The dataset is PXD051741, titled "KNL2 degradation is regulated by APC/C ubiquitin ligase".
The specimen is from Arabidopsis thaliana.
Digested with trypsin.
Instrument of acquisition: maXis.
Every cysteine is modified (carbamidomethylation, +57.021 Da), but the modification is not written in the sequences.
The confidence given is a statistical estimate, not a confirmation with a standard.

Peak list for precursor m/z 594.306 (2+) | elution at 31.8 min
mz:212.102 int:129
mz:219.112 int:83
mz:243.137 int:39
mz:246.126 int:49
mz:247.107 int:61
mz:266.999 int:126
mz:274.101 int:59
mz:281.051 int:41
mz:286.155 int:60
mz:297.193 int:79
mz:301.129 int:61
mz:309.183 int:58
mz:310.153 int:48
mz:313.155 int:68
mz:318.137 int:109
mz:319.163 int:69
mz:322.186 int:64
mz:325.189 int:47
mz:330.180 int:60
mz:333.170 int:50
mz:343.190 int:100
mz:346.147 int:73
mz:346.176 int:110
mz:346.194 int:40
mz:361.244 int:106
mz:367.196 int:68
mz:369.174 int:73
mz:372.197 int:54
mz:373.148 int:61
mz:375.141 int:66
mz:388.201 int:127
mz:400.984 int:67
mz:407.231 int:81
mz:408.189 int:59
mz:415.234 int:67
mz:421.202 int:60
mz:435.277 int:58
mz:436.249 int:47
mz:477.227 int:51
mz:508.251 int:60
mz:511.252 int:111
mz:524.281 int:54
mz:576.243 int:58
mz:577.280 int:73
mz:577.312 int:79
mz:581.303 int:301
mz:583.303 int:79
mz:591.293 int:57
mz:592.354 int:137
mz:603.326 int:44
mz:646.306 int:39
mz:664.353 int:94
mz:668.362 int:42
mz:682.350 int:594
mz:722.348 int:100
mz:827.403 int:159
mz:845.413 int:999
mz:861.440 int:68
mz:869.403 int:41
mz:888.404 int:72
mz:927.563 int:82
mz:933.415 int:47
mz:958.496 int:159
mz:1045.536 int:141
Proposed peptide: AASIYTGVYSR
Reliability: 0.99
Other possibilities: n/a
Calculated mass: 1186.5982 Da | Intensity explained: 41% | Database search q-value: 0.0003 | Neutral mass: 1186.597 Da | Order not fixed by the main ion series: V8-R11
Fragment ions: 212.102 [b3-H2O] | 325.189 [b4-H2O] | 408.189 [y3-NH3] | 524.281 [y4] | 581.303 [y5] | 682.350 [y6] | 827.403 [y7-H2O] | 845.413 [y7] | 958.496 [y8] | 1045.536 [y9]